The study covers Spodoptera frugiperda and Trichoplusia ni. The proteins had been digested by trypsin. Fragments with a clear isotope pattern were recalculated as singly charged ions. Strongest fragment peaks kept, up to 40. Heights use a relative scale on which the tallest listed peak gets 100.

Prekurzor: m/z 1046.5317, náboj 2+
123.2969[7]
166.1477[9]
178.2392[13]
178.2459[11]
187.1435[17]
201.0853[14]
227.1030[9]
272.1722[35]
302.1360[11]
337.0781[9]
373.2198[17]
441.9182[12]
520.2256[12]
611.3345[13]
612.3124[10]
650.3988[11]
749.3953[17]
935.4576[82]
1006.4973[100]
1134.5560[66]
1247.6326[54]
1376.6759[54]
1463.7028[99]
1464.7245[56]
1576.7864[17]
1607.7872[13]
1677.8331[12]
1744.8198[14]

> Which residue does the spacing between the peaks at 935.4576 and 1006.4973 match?
The match is alanine (A): gap 71.0397, residue mass 71.0371.

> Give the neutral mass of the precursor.
2091.049 Da [(m/z − 1.00728) × 2].

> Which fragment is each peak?
1006.4973 y10, 1463.7028 y14, 935.4576 y9, 1134.5560 y11, 1247.6326 y12, 1376.6759 y13, 272.1722 y2, 373.2198 y3, 187.1435 a2, 749.3953 y7, 1576.7864 y15, 201.0853 internal AE, 611.3345 b6-H2O, 1677.8331 y16, 302.1360 internal AET

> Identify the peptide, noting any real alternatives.
TLAETLSELQAGEGGVYTPR (prob. 99%)

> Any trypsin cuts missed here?
There are none.